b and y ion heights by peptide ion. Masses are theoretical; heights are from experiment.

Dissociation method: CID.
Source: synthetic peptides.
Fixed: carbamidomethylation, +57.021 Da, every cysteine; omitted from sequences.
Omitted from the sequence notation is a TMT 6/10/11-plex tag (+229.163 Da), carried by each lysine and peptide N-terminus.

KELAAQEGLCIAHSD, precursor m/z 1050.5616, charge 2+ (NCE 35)
872.39 (int. 1.000) <y8>
940.53 (int. 0.540) <b13²⁺>
984.04 (int. 0.520) <b14²⁺>
779.94 (int. 0.490) <b10²⁺>
836.48 (int. 0.370) <b11²⁺>
1742.99 (int. 0.280) <b12>
1228.73 (int. 0.240) <b7>
971.63 (int. 0.210) <b5>
699.92 (int. 0.190) <b9²⁺>
1398.84 (int. 0.190) <b9>
1671.95 (int. 0.180) <b11>
900.59 (int. 0.160) <b4>
1099.69 (int. 0.160) <b6>
643.38 (int. 0.130) <b8²⁺>
716.47 (int. 0.110) <b2>
614.87 (int. 0.090) <b7²⁺>
829.55 (int. 0.090) <b3>
1200.53 (int. 0.090) <y11>
1558.87 (int. 0.090) <b10>
358.14 (int. 0.070) <y3>
587.43 (int. 0.070) <b1>
1285.75 (int. 0.070) <b8>
702.29 (int. 0.060) <y6>
429.17 (int. 0.050) <y4>
1001.44 (int. 0.050) <y9>
1384.65 (int. 0.050) <y13>
1271.57 (int. 0.040) <y12>
1513.70 (int. 0.040) <y14>
542.26 (int. 0.030) <y5>
815.37 (int. 0.020) <y7>
757.35 (int. 0.010) <y14²⁺>
1129.49 (int. 0.010) <y10>

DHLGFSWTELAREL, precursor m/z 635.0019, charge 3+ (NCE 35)
831.46 (int. 1.000) <y7>
730.41 (int. 0.809) <y6>
886.46 (int. 0.798) <b6>
708.36 (int. 0.775) <b10²⁺>
651.82 (int. 0.595) <b9²⁺>
821.93 (int. 0.562) <b12²⁺>
488.28 (int. 0.528) <y4>
400.22 (int. 0.505) <b5²⁺>
536.77 (int. 0.494) <b7²⁺>
587.30 (int. 0.494) <b8²⁺>
601.37 (int. 0.483) <y5>
743.88 (int. 0.449) <b11²⁺>
482.26 (int. 0.416) <b2>
652.36 (int. 0.416) <b4>
443.73 (int. 0.326) <b6²⁺>
417.25 (int. 0.315) <y3>
1017.54 (int. 0.281) <y8>
326.68 (int. 0.270) <b4²⁺>
626.32 (int. 0.225) <y10²⁺>
711.37 (int. 0.135) <y12²⁺>
1104.57 (int. 0.112) <y9>
345.20 (int. 0.090) <b1>
799.43 (int. 0.079) <b5>
416.23 (int. 0.067) <y7²⁺>
595.34 (int. 0.056) <b3>
241.63 (int. 0.034) <b2²⁺>
509.27 (int. 0.022) <y8²⁺>
1072.54 (int. 0.022) <b7>
1308.66 (int. 0.022) <y11>
1421.74 (int. 0.022) <y12>
298.17 (int. 0.011) <b3²⁺>
301.19 (int. 0.011) <y5²⁺>

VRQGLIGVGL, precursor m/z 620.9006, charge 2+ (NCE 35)
526.84 (int. 1.000) <b8²⁺>
477.31 (int. 0.920) <b7²⁺>
555.35 (int. 0.720) <b9²⁺>
953.61 (int. 0.300) <b7>
896.59 (int. 0.230) <b6>
448.80 (int. 0.200) <b6²⁺>
783.50 (int. 0.150) <b5>
392.26 (int. 0.110) <b5²⁺>
912.56 (int. 0.100) <y9>
1052.68 (int. 0.080) <b8>
485.34 (int. 0.050) <b2>
189.12 (int. 0.040) <y2>
329.24 (int. 0.030) <b1>
458.30 (int. 0.030) <y5>
613.40 (int. 0.030) <b3>
670.42 (int. 0.030) <b4>
345.21 (int. 0.020) <y4>
756.46 (int. 0.020) <y8>
1109.70 (int. 0.020) <b9>
288.19 (int. 0.010) <y3>

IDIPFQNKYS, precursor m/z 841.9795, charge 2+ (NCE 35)
1112.59 (int. 1.000) <y7>
458.28 (int. 0.917) <b2>
1225.68 (int. 0.444) <y8>
789.46 (int. 0.417) <b9²⁺>
571.37 (int. 0.306) <b3>
707.93 (int. 0.306) <b8²⁺>
1340.70 (int. 0.167) <y9>
740.41 (int. 0.139) <y4>
343.25 (int. 0.083) <b1>
626.37 (int. 0.056) <y3>
815.49 (int. 0.056) <b5>
868.47 (int. 0.056) <y5>
943.55 (int. 0.056) <b6>
1015.54 (int. 0.056) <y6>
668.42 (int. 0.028) <b4>
1057.59 (int. 0.028) <b7>

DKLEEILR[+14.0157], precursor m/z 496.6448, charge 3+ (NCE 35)
593.86 (int. 1.000) <b6²⁺>
537.32 (int. 0.820) <b5²⁺>
650.40 (int. 0.500) <b7²⁺>
572.37 (int. 0.360) <y7²⁺>
189.13 (int. 0.200) <y1>
472.79 (int. 0.200) <b4²⁺>
345.20 (int. 0.150) <b1>
415.30 (int. 0.150) <y3>
544.35 (int. 0.140) <y4>
408.27 (int. 0.090) <b3²⁺>
351.73 (int. 0.080) <b2²⁺>
786.47 (int. 0.070) <y6>
673.39 (int. 0.060) <y5>
272.68 (int. 0.020) <y4²⁺>
302.22 (int. 0.020) <y2>
1073.62 (int. 0.010) <b5>

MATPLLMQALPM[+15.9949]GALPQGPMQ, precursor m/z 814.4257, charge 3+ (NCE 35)
657.30 (int. 1.000) <y6>
1142.53 (int. 0.500) <y11>
1299.74 (int. 0.480) <b10>
770.39 (int. 0.270) <y7>
856.52 (int. 0.210) <b6>
987.56 (int. 0.200) <b7>
743.43 (int. 0.160) <b5>
432.25 (int. 0.090) <b2>
1186.65 (int. 0.080) <b9>
375.17 (int. 0.070) <y3>
898.45 (int. 0.070) <y9>
533.30 (int. 0.060) <b3>
1115.62 (int. 0.060) <b8>
630.35 (int. 0.050) <b4>
1045.48 (int. 0.050) <y10>
1255.62 (int. 0.040) <y12>
841.42 (int. 0.030) <y8>
560.25 (int. 0.020) <y5>
1326.65 (int. 0.020) <y13>
1784.97 (int. 0.020) <b15>

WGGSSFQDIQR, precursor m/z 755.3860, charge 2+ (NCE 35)
1094.51 (int. 1.000) <b8>
416.25 (int. 0.530) <b1>
1335.65 (int. 0.100) <b10>
704.36 (int. 0.090) <b5>
851.42 (int. 0.090) <b6>
979.48 (int. 0.090) <b7>
1207.59 (int. 0.090) <b9>
980.48 (int. 0.070) <y8>
1037.50 (int. 0.070) <y9>
617.32 (int. 0.060) <b4>
893.45 (int. 0.050) <y7>
473.27 (int. 0.040) <b2>
530.29 (int. 0.040) <b3>
531.29 (int. 0.040) <y4>
659.35 (int. 0.030) <y5>
806.42 (int. 0.030) <y6>
303.18 (int. 0.020) <y2>
547.76 (int. 0.020) <y10²⁺>

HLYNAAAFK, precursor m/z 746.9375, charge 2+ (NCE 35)
1013.56 (int. 1.000) <y7>
367.23 (int. 0.750) <b1>
1126.65 (int. 0.700) <y8>
850.50 (int. 0.650) <y6>
665.42 (int. 0.590) <y4>
480.31 (int. 0.520) <b2>
594.38 (int. 0.500) <y3>
523.34 (int. 0.440) <y2>
828.46 (int. 0.400) <b5>
643.38 (int. 0.390) <b3>
736.46 (int. 0.340) <y5>
376.28 (int. 0.330) <y1>
757.42 (int. 0.330) <b4>
970.53 (int. 0.320) <b7>
899.49 (int. 0.310) <b6>
1117.60 (int. 0.170) <b8>
559.30 (int. 0.060) <b8²⁺>
485.77 (int. 0.050) <b7²⁺>
450.25 (int. 0.020) <b6²⁺>
507.28 (int. 0.020) <y7²⁺>

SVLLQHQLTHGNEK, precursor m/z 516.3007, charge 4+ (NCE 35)
646.85 (int. 1.000) <y9²⁺>
529.35 (int. 0.610) <b3>
431.57 (int. 0.580) <y9³⁺>
770.50 (int. 0.490) <b5>
505.32 (int. 0.480) <y2>
642.44 (int. 0.430) <b4>
454.28 (int. 0.360) <b6²⁺>
676.38 (int. 0.360) <y4>
578.32 (int. 0.320) <y8²⁺>
407.22 (int. 0.310) <y5²⁺>
481.95 (int. 0.310) <b11³⁺>
376.28 (int. 0.290) <y1>
462.94 (int. 0.290) <b10³⁺>
457.75 (int. 0.230) <y6²⁺>
693.91 (int. 0.220) <b10²⁺>
625.38 (int. 0.210) <b9²⁺>
619.36 (int. 0.190) <y3>
562.98 (int. 0.160) <b13³⁺>
574.85 (int. 0.160) <b8²⁺>
416.27 (int. 0.140) <b2>
474.25 (int. 0.040) <y10³⁺>
710.88 (int. 0.040) <y10²⁺>
767.42 (int. 0.040) <y11²⁺>
338.70 (int. 0.030) <y4²⁺>
519.96 (int. 0.030) <b12³⁺>
722.42 (int. 0.030) <b11²⁺>
813.44 (int. 0.030) <y5>
582.67 (int. 0.020) <y13³⁺>
779.44 (int. 0.020) <b12²⁺>
907.56 (int. 0.020) <b6>
914.49 (int. 0.020) <y6>
1027.57 (int. 0.020) <y7>
310.18 (int. 0.010) <y3²⁺>
317.20 (int. 0.010) <b1>
549.64 (int. 0.010) <y12³⁺>

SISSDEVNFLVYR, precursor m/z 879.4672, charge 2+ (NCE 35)
719.38 (int. 1.000) <b5>
1039.56 (int. 1.000) <y8>
1328.65 (int. 0.567) <y11>
848.42 (int. 0.541) <b6>
910.51 (int. 0.351) <y7>
1061.53 (int. 0.297) <b8>
1241.62 (int. 0.243) <y10>
1441.73 (int. 0.243) <y12>
317.20 (int. 0.216) <b1>
430.29 (int. 0.216) <b2>
947.49 (int. 0.216) <b7>
1420.75 (int. 0.216) <b11>
1208.60 (int. 0.189) <b9>
1321.68 (int. 0.189) <b10>
517.32 (int. 0.162) <b3>
1154.58 (int. 0.162) <y9>
811.45 (int. 0.135) <y6>
1583.82 (int. 0.135) <b12>
550.33 (int. 0.081) <y4>
697.40 (int. 0.081) <y5>
338.18 (int. 0.054) <y2>
437.25 (int. 0.054) <y3>
455.76 (int. 0.027) <y7²⁺>

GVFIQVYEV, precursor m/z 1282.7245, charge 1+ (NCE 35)
1165.65 (int. 1.000) <b8>
873.54 (int. 0.990) <b6>
774.47 (int. 0.900) <b5>
1036.60 (int. 0.720) <b7>
646.41 (int. 0.350) <b4>
533.33 (int. 0.260) <b3>
386.26 (int. 0.070) <b2>

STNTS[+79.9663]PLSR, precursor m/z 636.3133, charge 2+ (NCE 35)
472.29 (int. 1.000) <y4>
262.15 (int. 0.080) <y2>
1010.48 (int. 0.070) <b7>
532.29 (int. 0.060) <b3>
955.42 (int. 0.050) <y8>
1097.51 (int. 0.050) <b8>
478.22 (int. 0.040) <y8²⁺>
317.20 (int. 0.030) <b1>
375.24 (int. 0.020) <y3>
740.33 (int. 0.020) <y6>
800.34 (int. 0.020) <b5>
897.39 (int. 0.020) <b6>
418.25 (int. 0.010) <b2>
427.69 (int. 0.010) <y7²⁺>
854.38 (int. 0.010) <y7>